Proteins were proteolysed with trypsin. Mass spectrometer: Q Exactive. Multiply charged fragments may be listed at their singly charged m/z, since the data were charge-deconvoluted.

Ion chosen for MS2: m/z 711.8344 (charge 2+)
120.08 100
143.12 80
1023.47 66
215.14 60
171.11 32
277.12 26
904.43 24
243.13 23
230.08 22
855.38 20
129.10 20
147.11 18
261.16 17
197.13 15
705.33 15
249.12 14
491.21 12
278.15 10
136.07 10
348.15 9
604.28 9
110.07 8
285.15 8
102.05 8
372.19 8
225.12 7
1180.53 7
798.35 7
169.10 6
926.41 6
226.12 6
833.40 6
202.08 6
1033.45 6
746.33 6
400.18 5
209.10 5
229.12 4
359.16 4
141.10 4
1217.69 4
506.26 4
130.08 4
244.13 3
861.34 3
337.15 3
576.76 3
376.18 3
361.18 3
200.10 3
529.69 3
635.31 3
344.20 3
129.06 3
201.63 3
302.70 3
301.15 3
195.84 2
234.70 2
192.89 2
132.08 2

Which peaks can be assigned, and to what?
y1 147.11
y2 278.15
y4 506.26
y5 635.31
y7 855.38
y8 926.41
y9 1023.47
b2 171.11
b3 285.15
b4 400.18
y1-H2O 129.10
y1-NH3 130.08
a2 143.12
PAG internal 226.12
E immonium 102.05
Y immonium 136.07

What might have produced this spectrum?
* GINDPAGYEEVMK, probability 99%

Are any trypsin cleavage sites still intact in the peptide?
None.

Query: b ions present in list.
b2, b3 and b4.

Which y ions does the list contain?
y1, y2, y4, y5, y7, y8 and y9.

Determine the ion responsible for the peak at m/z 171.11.
At m/z 171.11: b2, corresponding to the first 2 residues (GI), charge 1+.